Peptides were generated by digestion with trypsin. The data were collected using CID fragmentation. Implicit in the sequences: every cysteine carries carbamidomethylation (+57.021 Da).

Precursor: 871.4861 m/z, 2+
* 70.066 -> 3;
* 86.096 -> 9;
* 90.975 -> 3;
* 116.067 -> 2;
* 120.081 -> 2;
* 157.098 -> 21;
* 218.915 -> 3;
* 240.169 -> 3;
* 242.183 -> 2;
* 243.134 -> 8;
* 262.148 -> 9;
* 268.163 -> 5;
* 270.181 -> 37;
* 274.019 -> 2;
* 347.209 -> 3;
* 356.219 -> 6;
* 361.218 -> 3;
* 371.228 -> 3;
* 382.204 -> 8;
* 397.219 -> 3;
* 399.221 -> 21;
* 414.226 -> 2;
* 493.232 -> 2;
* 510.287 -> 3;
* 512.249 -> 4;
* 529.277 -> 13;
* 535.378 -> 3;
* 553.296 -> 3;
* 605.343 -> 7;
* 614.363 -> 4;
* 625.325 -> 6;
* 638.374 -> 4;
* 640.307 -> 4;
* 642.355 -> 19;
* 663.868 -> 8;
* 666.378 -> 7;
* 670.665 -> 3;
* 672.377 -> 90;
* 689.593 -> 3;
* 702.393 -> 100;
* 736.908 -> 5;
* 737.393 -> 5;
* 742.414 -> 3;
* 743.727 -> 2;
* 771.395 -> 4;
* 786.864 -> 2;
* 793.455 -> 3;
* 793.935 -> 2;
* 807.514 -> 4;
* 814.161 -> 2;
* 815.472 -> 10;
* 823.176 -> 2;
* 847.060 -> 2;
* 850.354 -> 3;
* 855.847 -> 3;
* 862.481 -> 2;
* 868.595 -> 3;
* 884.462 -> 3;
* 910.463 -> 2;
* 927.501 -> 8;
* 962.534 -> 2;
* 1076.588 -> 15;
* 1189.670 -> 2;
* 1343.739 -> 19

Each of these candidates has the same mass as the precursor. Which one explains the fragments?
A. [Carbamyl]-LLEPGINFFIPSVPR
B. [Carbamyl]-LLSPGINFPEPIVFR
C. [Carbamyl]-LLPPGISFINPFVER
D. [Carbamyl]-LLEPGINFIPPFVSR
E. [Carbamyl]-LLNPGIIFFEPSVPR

Candidate D.

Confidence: high
Fragment matches: 70.07 (immonium P) | 86.10 (immonium L/I) | 120.08 (immonium F) | 157.10 (b1) | 242.18 (a2) | 243.13 (int LE) | 262.15 (y2) | 268.16 (int PGI) | 270.18 (b2) | 361.22 (y3) | 371.23 (a3) | 399.22 (b3) | 529.28 (int PGINF) | 553.30 (b5) | 605.34 (y5) | 642.36 (int PGINFI) | 663.87 (y12-NH3 2+) | 666.38 (b6) | 672.38 (y12 2+) | 702.39 (y6) | 736.91 (y13 2+) | 793.46 (y14 2+) | 815.47 (y7) | 862.48 (precursor-H2O 2+) | 910.46 (b8-NH3) | 927.50 (b8) | 962.53 (y8) | 1076.59 (y9) | 1189.67 (y10) | 1343.74 (y12)